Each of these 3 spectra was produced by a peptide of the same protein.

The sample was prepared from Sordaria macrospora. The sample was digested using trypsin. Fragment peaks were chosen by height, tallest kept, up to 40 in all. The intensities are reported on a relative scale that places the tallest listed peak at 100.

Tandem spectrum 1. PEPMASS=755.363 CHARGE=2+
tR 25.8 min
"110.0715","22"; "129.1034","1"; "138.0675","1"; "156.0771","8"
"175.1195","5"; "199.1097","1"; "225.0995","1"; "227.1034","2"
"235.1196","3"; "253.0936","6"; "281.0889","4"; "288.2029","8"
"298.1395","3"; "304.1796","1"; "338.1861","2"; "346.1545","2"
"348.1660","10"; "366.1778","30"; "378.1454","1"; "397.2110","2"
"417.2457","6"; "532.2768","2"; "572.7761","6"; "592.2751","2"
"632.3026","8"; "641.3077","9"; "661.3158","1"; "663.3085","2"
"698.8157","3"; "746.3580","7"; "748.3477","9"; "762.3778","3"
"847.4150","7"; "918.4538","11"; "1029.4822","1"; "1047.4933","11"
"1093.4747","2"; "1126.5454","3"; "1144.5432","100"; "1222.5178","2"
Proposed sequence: IDHPEAVSEDELR (prob. 99%)
Peak assignments:
  175.1195 y1
  288.2029 y2
  417.2457 y3
  532.2768 y4
  661.3158 y5
  748.3477 y6
  847.4150 y7
  918.4538 y8
  1047.4933 y9
  1144.5432 y10
  572.7761 y10 2+
  641.3077 y11 2+
  698.8157 y12 2+
  366.1778 b3
  592.2751 b5
  663.3085 b6
  762.3778 b7
  1093.4747 b10
  1222.5178 b11
  1029.4822 y9-H2O
  1126.5454 y10-H2O
  632.3026 y11-H2O 2+
  348.1660 b3-H2O
  338.1861 a3
  746.3580 precursor-H2O 2+
  199.1097 internal PE-CO
  225.0995 internal DH-CO
  227.1034 internal PE
  235.1196 internal HP
  253.0936 internal DH
  298.1395 internal PEA
  397.2110 internal PEAV
  110.0715 Imm-H

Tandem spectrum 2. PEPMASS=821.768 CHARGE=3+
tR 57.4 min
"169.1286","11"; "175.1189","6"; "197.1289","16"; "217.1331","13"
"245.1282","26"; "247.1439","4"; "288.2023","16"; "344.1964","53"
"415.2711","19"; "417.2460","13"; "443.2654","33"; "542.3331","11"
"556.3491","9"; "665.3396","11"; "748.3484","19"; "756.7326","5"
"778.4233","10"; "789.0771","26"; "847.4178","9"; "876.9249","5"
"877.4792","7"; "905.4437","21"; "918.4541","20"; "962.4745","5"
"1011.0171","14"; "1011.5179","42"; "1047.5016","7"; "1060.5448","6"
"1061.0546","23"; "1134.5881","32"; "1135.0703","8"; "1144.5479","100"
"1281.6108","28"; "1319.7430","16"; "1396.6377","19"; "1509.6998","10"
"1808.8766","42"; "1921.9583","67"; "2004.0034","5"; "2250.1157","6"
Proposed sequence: VPFVVLGNKIDHPEAVSEDELR (prob. 99%)
Peak assignments:
  175.1189 y1
  288.2023 y2
  417.2460 y3
  748.3484 y6
  847.4178 y7
  918.4541 y8
  1047.5016 y9
  1144.5479 y10
  1281.6108 y11
  1396.6377 y12
  1509.6998 y13
  1808.8766 y16
  1921.9583 y17
  1011.0171 y18 2+
  1060.5448 y19 2+
  197.1289 b2
  344.1964 b3
  443.2654 b4
  542.3331 b5
  1319.7430 b12
  2004.0034 y18-NH3
  2250.1157 y20-NH3
  415.2711 a4
  217.1331 internal PF-CO
  245.1282 internal PF
  247.1439 internal FV
  556.3491 internal PFVVL

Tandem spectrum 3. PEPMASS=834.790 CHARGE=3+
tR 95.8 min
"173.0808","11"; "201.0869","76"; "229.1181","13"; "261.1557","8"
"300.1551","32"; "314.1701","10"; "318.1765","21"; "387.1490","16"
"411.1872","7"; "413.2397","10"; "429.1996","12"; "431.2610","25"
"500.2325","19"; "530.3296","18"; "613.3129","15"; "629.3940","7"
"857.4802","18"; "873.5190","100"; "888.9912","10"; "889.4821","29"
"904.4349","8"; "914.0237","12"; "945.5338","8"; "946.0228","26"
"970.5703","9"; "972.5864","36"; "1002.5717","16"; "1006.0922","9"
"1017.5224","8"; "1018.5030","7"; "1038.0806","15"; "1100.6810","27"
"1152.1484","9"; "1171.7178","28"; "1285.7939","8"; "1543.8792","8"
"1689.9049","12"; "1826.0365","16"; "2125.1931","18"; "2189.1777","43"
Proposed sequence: AEIDALLSM[Oxidation]EELAKVPFVVLGNK (prob. 99%)
Peak assignments:
  261.1557 y2
  318.1765 y3
  431.2610 y4
  530.3296 y5
  629.3940 y6
  873.5190 y8
  972.5864 y9
  1100.6810 y10
  1171.7178 y11
  2189.1777 y20
  201.0869 b2
  314.1701 b3
  429.1996 b4
  500.2325 b5
  613.3129 b6
  1826.0365 y17-CH4SO
  2125.1931 y20-CH4SO
  411.1872 b4-H2O
  229.1181 internal ID
  300.1551 internal IDA
  413.2397 internal IDAL

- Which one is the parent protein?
  Small COPII coat GTPase SAR1 (SMACR_06445, A0A8S8ZFW0).

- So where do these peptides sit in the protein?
  AEIDALLSMEELAKVPFVVLGNK (108-130), VPFVVLGNKIDHPEAVSEDELR (122-143), IDHPEAVSEDELR (131-143).

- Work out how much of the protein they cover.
  The protein has 189 residues and they cover 36 of them (19%).